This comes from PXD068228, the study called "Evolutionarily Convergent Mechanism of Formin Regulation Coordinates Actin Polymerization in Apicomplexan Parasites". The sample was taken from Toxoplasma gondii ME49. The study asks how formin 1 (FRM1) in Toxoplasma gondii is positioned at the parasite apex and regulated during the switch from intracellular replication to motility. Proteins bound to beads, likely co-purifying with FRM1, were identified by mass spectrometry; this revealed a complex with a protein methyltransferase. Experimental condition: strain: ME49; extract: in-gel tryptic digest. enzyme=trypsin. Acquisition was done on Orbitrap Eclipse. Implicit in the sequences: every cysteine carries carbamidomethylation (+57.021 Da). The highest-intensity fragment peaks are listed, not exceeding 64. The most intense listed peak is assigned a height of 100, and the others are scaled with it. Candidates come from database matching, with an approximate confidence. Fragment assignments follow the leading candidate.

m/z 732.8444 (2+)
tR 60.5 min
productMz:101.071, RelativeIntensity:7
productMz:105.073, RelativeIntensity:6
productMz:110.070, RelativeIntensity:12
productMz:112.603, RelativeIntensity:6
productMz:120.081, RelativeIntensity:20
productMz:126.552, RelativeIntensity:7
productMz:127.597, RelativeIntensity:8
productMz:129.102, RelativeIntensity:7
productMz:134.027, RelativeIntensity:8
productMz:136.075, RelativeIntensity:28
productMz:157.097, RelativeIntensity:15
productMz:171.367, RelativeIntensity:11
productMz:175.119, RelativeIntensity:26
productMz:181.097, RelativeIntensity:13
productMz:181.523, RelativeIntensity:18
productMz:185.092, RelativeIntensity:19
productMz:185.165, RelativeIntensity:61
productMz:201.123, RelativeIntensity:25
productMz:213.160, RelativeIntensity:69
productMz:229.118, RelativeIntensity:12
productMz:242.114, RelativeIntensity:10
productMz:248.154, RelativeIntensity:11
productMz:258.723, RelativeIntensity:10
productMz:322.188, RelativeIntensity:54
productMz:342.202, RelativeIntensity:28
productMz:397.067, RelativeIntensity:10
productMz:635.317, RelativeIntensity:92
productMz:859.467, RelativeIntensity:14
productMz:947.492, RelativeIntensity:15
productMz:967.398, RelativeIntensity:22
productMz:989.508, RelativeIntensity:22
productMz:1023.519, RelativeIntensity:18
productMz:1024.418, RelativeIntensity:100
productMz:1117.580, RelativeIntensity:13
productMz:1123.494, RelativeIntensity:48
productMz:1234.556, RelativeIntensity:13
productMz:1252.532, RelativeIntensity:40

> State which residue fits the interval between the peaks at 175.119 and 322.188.
Gap: 147.069 | Match: phenylalanine (F) | Residue mass: 147.068

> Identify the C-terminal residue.
R, that is, arginine.

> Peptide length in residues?
13 residues.

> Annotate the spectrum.
175.119 y1+ +R | 322.188 y2+ +F | 635.317 y5+ +PTD | 967.398 y8+ +GCD | 1024.418 y9+ +G | 1123.494 y10+ +V | 1252.532 y11+ +E | 213.160 b2+ +LV | 342.202 b3+ +E | 185.165 a2+ | 129.102 int(VG-CO) | 157.097 int(VG) | 201.123 int(VE-CO) | 229.118 int(VE) | 120.081 imm(F)

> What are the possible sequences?
LVEVGGCDPTDFR
Est. probability: 99%

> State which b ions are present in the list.
b2 and b3.

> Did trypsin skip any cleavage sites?
Missed sites: 0.

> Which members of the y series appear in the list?
y1, y2, y5, y8, y9, y10 and y11.